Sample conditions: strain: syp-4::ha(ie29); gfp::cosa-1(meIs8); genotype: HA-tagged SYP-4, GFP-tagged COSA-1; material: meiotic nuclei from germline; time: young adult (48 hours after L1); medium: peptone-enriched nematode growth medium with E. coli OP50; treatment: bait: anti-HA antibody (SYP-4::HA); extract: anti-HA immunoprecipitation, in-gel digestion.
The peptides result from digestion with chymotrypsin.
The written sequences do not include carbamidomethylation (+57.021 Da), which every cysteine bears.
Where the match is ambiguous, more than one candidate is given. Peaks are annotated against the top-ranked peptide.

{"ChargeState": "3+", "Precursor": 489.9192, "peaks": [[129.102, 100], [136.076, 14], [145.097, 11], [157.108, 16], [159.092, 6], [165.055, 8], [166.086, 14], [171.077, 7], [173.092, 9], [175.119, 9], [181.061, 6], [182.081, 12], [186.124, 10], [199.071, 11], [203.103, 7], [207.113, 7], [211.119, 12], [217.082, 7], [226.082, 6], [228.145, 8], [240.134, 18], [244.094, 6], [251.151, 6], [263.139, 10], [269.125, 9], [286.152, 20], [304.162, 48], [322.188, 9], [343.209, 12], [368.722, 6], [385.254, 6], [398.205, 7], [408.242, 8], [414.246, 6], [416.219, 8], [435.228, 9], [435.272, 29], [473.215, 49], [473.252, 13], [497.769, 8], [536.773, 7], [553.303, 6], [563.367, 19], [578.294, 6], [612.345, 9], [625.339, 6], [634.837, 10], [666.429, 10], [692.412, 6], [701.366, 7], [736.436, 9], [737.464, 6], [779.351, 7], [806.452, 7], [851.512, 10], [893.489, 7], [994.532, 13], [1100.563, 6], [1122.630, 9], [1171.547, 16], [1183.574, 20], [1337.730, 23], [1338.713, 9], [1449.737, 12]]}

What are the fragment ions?
mz,ion
166.086,y1
322.188,y2
435.272,y3
563.367,y4
692.412,y5
806.452,y6
893.489,y7
994.532,y8
497.769,y8^2
1122.630,y9
1338.713,y11
217.082,b2
553.303,y9-NH3^2
199.071,b2-H2O

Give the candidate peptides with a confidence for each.
ESEKTSNEKIRF
P(correct): 0.99
Runners-up: n/a

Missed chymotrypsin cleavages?
The peptide contains none.

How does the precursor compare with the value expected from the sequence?
Calc. m/z 489.9195, error -0.5 ppm.